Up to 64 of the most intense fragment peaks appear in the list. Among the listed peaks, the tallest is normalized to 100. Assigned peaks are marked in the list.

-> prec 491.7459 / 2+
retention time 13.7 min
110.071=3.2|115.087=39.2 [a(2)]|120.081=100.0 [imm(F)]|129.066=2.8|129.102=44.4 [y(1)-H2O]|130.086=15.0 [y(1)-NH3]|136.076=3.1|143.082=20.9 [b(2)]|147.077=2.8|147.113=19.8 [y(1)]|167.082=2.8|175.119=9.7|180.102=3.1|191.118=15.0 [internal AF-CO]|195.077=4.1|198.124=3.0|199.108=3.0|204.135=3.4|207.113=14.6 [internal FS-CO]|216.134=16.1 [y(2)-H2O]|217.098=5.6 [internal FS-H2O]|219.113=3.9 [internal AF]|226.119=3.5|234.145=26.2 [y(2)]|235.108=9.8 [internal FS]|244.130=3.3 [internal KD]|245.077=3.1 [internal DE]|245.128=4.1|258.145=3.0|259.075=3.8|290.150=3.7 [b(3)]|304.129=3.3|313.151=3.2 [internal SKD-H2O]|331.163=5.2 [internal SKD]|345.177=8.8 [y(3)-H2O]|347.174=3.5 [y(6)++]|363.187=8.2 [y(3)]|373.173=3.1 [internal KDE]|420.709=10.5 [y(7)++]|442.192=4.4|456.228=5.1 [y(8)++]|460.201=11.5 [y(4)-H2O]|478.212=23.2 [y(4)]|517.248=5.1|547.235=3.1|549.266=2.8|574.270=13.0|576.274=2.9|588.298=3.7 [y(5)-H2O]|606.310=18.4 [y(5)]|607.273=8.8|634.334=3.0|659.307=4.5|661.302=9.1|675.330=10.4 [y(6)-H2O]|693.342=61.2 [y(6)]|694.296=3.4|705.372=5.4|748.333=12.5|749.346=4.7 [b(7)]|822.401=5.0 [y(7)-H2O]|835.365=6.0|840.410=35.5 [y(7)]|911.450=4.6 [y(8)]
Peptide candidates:
- AAFSKDESK (99%)
Modified residues: none
Chemical formula: C42H67N11O16
Calculated monoisotopic mass: 981.4767 Da
Mass error: +0.5 ppm
Share of listed intensity explained: 80%
Backbone bonds with an ion: 8 of 8
Organism: Homo sapiens
Observed mass: 981.477 Da

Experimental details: The sample was taken from Homo sapiens. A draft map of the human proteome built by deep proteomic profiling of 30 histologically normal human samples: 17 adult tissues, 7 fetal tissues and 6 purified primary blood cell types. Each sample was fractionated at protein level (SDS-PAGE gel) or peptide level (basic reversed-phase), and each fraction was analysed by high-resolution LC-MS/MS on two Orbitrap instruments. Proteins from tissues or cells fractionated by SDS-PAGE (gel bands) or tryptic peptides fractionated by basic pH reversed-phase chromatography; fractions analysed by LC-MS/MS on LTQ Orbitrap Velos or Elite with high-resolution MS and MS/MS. Proteins were subjected to digestion with trypsin. Fragment ions were generated by HCD.